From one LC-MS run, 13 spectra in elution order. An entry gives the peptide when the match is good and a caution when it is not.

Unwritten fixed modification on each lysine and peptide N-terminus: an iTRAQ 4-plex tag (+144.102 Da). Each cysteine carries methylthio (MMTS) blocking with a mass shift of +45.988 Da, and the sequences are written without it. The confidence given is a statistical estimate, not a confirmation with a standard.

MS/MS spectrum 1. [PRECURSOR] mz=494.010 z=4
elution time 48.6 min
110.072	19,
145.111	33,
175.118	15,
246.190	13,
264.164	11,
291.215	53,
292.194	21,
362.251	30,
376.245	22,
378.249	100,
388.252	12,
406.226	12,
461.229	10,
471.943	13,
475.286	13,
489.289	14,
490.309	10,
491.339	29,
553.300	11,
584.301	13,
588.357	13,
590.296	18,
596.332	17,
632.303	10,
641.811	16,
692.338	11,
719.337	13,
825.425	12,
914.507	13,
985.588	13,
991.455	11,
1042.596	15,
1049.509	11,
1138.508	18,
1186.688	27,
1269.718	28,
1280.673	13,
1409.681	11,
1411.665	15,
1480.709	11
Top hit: FNTGESKDDEALSK
Assignment confidence: high, 99%
Modifications: only the fixed ones
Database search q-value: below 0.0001
Stretches of unproven order: F1-N2, T3-E5, S6-K7
Ion assignments: 291.215 y1, 378.249 y2, 491.339 y3, 461.229 y7++, 1280.673 y9, 406.226 b2, 584.301 b8++, 641.811 b9++, 1411.665 b10, 590.296 internal SKDD, 632.303 internal KDDE, 145.111 intact tag

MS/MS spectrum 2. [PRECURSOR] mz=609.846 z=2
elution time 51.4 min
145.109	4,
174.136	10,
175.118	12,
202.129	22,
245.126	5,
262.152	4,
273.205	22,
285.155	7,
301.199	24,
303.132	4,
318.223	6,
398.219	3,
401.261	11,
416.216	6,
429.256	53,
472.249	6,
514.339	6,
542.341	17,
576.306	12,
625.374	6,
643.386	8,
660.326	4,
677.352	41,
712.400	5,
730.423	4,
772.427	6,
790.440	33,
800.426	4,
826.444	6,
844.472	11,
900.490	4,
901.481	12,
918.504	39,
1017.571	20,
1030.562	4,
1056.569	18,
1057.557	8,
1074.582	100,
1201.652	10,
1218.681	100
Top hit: GVQITSNISR
Assignment confidence: high, 99%
Modifications: only the fixed ones
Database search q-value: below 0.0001
Stretches of unproven order: none
Ion assignments: 175.118 y1, 262.152 y2, 576.306 y5, 677.352 y6, 790.440 y7, 918.504 y8, 1017.571 y9, 202.129 b1, 301.199 b2, 429.256 b3, 542.341 b4, 643.386 b5, 730.423 b6, 844.472 b7, 245.126 y2-NH3, 472.249 y4-NH3, 660.326 y6-NH3, 772.427 y7-H2O, 900.490 y8-H2O, 901.481 y8-NH3, 625.374 b5-H2O, 712.400 b6-H2O, 826.444 b7-H2O, 174.136 a1, 273.205 a2, 401.261 a3, 1218.681 parent, 303.132 internal TSN, 416.216 internal ITSN, 145.109 intact tag

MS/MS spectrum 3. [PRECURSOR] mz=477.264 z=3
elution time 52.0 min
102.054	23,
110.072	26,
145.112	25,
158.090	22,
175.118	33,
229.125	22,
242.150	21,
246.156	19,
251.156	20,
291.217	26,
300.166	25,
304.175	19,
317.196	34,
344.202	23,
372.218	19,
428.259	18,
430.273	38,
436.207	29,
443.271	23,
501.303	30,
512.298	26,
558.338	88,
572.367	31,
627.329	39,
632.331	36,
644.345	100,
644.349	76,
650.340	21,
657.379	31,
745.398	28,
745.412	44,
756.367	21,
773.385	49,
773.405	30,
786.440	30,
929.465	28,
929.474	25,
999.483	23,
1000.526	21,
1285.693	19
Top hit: VREDEVGALAAR
Assignment confidence: high, 99%
Modifications: only the fixed ones
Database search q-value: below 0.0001
Stretches of unproven order: V1-D4
Ion assignments: 175.118 y1, 246.156 y2, 317.196 y3, 430.273 y4, 251.156 y5++, 558.338 y6, 786.440 y8, 644.349 b4, 773.385 b5, 929.474 b7, 1000.526 b8, 158.090 y1-NH3, 300.166 y3-NH3, 512.298 b3-NH3, 627.329 b4-NH3, 756.367 b5-NH3, 745.398 a5, 242.150 internal GAL, 102.054 imm(E)

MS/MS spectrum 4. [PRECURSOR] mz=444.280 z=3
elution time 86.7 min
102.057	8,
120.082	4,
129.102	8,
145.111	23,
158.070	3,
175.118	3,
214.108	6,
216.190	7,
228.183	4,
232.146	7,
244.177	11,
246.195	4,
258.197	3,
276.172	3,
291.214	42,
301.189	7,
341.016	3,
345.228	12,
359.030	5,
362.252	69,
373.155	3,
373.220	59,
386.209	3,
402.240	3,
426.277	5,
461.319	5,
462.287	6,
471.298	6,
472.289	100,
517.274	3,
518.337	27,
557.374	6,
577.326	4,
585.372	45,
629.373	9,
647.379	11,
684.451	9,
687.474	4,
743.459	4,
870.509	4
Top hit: VEVLVEGVAK
Assignment confidence: high, 99%
Modifications: only the fixed ones
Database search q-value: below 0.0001
Stretches of unproven order: none
Ion assignments: 291.214 y1, 362.252 y2, 461.319 y3, 518.337 y4, 647.379 y5, 244.177 b1, 373.220 b2, 472.289 b3, 585.372 b4, 870.509 b7, 629.373 y5-H2O, 471.298 y8-NH3++, 345.228 a2, 557.374 a4, 145.111 intact tag

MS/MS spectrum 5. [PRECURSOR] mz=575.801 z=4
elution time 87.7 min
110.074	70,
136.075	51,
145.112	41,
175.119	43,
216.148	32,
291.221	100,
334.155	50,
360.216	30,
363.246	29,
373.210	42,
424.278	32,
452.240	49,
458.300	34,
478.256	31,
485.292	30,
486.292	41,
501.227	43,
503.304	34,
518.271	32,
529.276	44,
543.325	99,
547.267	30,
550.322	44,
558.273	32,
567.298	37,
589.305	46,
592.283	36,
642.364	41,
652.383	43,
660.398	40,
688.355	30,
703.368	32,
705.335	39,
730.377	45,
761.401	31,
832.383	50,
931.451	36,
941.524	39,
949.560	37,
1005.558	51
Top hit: TIQADGVSVDGLTYYADVIR
Assignment confidence: low, 60%
Could also be: something else, low, 40%
Ion assignments: 175.119 y1, 730.377 b6, 136.075 imm(Y)

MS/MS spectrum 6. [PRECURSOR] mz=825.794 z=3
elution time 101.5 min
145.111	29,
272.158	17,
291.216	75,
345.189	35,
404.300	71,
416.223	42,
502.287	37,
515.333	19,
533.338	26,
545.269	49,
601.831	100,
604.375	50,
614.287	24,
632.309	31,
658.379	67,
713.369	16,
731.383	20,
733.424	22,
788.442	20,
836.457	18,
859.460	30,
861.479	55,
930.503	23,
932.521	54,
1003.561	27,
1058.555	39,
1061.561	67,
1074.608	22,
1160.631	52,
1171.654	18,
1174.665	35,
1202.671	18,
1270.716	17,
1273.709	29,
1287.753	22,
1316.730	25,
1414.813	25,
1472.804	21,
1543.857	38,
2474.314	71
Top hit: AEAESVKAQLVEAGAEAEIK
Assignment confidence: high, 99%
Modifications: only the fixed ones
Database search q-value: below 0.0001
Stretches of unproven order: A1-E2
Ion assignments: 291.216 y1, 404.300 y2, 533.338 y3, 604.375 y4, 733.424 y5, 861.479 y7, 932.521 y8, 1061.561 y9, 1160.631 y10, 1273.709 y11, 1472.804 y13, 345.189 b2, 416.223 b3, 545.269 b4, 632.309 b5, 731.383 b6, 1003.561 b7, 502.287 b7++, 1074.608 b8, 1202.671 b9, 601.831 b9++, 658.379 b10++, 1414.813 b11, 1543.857 b12, 836.457 b14++, 515.333 y3-H2O, 614.287 b5-H2O, 713.369 b6-H2O, 1174.665 a9

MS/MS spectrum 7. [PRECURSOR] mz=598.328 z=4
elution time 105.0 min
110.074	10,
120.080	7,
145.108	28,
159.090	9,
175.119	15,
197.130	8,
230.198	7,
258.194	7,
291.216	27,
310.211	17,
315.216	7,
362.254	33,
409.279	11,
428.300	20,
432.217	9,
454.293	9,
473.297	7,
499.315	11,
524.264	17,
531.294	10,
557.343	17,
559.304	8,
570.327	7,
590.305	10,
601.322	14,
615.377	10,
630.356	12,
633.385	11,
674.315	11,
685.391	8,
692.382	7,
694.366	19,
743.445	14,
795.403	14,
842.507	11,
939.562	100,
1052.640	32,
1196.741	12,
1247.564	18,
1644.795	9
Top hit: VALEPGGPM[Oxidation]ARDIYERAIK
Assignment confidence: low, 60%
Could also be: something else, low, 40%
Ion assignments: 291.216 y1, 315.216 b2, 428.300 b3, 557.343 b4, 743.445 y5-NH3, 145.108 intact tag

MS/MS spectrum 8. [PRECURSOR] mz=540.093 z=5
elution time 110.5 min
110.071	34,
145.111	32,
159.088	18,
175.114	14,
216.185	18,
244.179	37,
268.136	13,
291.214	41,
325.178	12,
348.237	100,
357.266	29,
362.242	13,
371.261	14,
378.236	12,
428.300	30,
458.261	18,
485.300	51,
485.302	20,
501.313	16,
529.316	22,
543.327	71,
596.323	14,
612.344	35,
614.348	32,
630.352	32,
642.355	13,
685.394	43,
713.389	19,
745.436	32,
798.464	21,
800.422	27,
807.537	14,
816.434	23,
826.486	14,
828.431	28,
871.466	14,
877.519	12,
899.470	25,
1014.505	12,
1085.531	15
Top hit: VLADSADAADLSVRGEALLAEHGK
Assignment confidence: fairly high, 90%
Modifications: only the fixed ones
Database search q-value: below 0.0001
Stretches of unproven order: A6-D7, A8-L18, L19-A20
Ion assignments: 291.214 y1, 348.237 y2, 485.300 y3, 614.348 y4, 798.464 y6, 244.179 b1, 357.266 b2, 428.300 b3, 543.327 b4, 630.352 b5, 816.434 b7, 596.323 y4-H2O, 612.344 b5-H2O, 216.185 a1, 110.071 imm(H), 145.111 intact tag

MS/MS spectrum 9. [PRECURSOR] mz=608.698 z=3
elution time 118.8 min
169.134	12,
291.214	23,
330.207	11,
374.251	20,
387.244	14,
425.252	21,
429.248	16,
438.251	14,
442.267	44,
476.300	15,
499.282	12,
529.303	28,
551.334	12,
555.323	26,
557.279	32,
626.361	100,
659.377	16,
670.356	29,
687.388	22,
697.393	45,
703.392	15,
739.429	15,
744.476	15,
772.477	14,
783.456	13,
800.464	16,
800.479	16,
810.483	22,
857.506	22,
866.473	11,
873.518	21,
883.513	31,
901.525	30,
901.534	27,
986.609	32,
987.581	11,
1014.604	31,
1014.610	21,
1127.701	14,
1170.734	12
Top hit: SGRELLTLLAPSPVRA
Assignment confidence: fairly high, 90%
Modifications: only the fixed ones
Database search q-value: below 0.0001
Stretches of unproven order: S1-L5, S12-A16
Ion assignments: 529.303 y5, 626.361 y6, 697.393 y7, 810.483 y8, 687.388 b5, 800.479 b6, 901.525 b7, 1014.604 b8, 1127.701 b9, 425.252 y4-NH3, 557.279 b4-NH3, 670.356 b5-NH3, 783.456 b6-NH3, 883.513 b7-H2O, 442.267 b7-H2O++, 772.477 a6, 986.609 a8

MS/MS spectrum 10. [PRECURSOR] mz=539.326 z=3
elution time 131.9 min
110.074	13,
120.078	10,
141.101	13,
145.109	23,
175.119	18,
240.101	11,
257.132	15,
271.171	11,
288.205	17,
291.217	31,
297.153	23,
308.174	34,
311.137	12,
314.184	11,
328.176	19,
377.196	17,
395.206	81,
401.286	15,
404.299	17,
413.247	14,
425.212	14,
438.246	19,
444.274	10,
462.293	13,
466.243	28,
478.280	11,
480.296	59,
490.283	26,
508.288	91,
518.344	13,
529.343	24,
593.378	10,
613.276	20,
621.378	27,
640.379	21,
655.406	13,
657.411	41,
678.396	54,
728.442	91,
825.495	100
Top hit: YSIIGLPAQQILR
Assignment confidence: high, 99%
Modifications: only the fixed ones
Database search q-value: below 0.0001
Stretches of unproven order: none
Ion assignments: 175.119 y1, 288.205 y2, 401.286 y3, 529.343 y4, 657.411 y5, 728.442 y6, 825.495 y7, 413.247 y7++, 308.174 b1, 395.206 b2, 508.288 b3, 621.378 b4, 678.396 b5, 271.171 y2-NH3, 640.379 y5-NH3, 377.196 b2-H2O, 490.283 b3-H2O, 480.296 a3, 593.378 a4, 297.153 internal PAQ, 425.212 internal PAQQ, 145.109 intact tag

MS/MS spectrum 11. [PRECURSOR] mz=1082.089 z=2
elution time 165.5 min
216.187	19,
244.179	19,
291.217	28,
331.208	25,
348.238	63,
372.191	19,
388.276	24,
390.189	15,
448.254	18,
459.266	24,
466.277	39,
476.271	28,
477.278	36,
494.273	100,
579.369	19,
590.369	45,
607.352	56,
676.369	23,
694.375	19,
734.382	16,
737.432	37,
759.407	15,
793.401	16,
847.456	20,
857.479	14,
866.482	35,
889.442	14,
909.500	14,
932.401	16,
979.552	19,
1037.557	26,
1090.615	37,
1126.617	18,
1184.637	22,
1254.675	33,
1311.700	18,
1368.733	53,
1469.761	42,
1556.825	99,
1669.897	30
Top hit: VSYISTGGGAFLEFLEGK
Assignment confidence: high, 99%
Modifications: only the fixed ones
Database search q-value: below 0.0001
Stretches of unproven order: G9-A10
Ion assignments: 291.217 y1, 348.238 y2, 477.278 y3, 590.369 y4, 737.432 y5, 866.482 y6, 979.552 y7, 1126.617 y8, 1254.675 y10, 1311.700 y11, 1368.733 y12, 1469.761 y13, 1556.825 y14, 1669.897 y15, 244.179 b1, 331.208 b2, 494.273 b3, 607.352 b4, 1037.557 b10, 459.266 y3-H2O, 476.271 b3-H2O, 676.369 b5-H2O, 466.277 a3

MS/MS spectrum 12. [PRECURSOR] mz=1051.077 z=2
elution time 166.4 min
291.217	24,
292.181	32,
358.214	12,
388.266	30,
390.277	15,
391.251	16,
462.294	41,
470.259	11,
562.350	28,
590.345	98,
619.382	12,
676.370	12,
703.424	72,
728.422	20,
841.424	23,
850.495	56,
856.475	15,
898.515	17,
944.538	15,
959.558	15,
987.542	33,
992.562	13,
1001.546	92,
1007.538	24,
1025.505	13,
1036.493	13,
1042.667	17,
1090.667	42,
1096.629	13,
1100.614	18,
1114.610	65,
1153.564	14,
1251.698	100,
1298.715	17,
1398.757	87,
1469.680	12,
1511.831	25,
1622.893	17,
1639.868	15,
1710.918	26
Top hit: FVAQLFHLGSEVAALQAR
Assignment confidence: fairly high, 90%
Modifications: only the fixed ones
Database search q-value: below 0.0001
Stretches of unproven order: G9-R18
Ion assignments: 1001.546 y10, 1114.610 y11, 1251.698 y12, 1398.757 y13, 1511.831 y14, 1639.868 y15, 1710.918 y16, 292.181 b1, 391.251 b2, 590.345 b4, 703.424 b5, 850.495 b6, 987.542 b7, 1096.629 y11-H2O, 1622.893 y15-NH3, 562.350 a4, 959.558 a7

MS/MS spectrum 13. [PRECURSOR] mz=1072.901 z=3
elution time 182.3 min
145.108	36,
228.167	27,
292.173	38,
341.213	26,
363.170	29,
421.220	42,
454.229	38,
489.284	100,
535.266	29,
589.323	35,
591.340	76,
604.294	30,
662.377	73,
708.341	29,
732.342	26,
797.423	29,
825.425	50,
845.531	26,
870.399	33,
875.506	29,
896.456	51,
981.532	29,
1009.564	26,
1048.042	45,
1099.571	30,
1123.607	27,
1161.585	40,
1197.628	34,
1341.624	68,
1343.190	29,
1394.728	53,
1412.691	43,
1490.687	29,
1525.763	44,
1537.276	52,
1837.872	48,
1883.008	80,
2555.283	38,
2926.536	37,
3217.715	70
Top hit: FELGAYALNPNIQVIAPWREWDLNSR
Assignment confidence: fairly high, 90%
Modifications: only the fixed ones
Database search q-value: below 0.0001
Stretches of unproven order: L3-A5, P10-N11, I12-W21, L23-R26
Ion assignments: 489.284 y4, 604.294 y5, 1883.008 y15, 2555.283 y21, 292.173 b1, 421.220 b2, 825.425 b6, 896.456 b7, 1009.564 b8, 1123.607 b9, 1341.624 y10-NH3, 1412.691 y11-NH3, 1525.763 y12-NH3, 145.108 intact tag

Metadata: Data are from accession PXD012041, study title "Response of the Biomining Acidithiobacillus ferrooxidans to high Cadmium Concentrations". The sample is from Acidithiobacillus ferrooxidans ATCC 53993. Sample conditions: strain: ATCC 53993; material: cells; itraq mix: control (114), adapted to 100 mM CdSO4 (115), 60 min shock in 75 mM CdSO4 (116). Proteins were subjected to digestion with trypsin. Run on TripleTOF 5600.